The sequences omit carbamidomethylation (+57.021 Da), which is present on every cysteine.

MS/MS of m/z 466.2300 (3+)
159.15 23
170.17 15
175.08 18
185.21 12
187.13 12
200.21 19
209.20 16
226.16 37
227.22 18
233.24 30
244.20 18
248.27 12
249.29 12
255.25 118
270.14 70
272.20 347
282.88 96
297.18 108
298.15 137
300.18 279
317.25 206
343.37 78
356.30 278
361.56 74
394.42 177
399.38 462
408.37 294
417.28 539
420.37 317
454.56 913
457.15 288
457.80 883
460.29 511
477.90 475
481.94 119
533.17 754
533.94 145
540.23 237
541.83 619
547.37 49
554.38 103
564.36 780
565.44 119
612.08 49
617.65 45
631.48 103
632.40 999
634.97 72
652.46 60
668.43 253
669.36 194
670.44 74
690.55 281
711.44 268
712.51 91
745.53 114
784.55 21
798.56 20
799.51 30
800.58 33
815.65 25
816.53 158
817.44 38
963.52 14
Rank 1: QWQDKFFNQR
Confidence in the match: near certain
Theoretical neutral mass: 1395.6684 Da
Cleavages seen: 8 of 9
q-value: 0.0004
Protein: Acetolactate synthase (ilvB, A0A0H3K9N7)
Species: Staphylococcus aureus
Measured neutral mass: 1395.668 Da
Order not shown by the fragments: N8-Q9
Peak assignments:
y4 564.36
y8^2 541.83
y3 417.28
precursor-H2O^3 460.29
y7^2 477.90
y3-H2O 399.38
y6^2 420.37
b6-H2O^2 408.37
y5^2 356.30
y5 711.44
b5-H2O 668.43
b4-H2O 540.23
b2-NH3 298.15
y4 iso1 565.44
b7-H2O^2 481.94
b2-H2O 297.18
y4^2 282.88
y5 iso1 712.51
y9^2 634.97
y4-NH3 547.37
b9^2 612.08
Imm-W 159.15

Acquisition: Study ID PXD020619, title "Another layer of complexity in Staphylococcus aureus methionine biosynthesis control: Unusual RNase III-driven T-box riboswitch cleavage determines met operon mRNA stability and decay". The sample was obtained from Staphylococcus aureus subsp. aureus str. Newman. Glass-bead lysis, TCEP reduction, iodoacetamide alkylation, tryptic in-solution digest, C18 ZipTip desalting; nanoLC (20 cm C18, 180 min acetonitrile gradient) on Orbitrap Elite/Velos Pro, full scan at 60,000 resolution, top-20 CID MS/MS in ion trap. Recorded for this sample: strain: Newman; material: cells; medium: chemically defined medium without methionine; treatment: methionine addition after methionine deprivation; dose: 10 mM methionine. Protease for the digest: trypsin. Fragment tolerance: 0.5 m/z.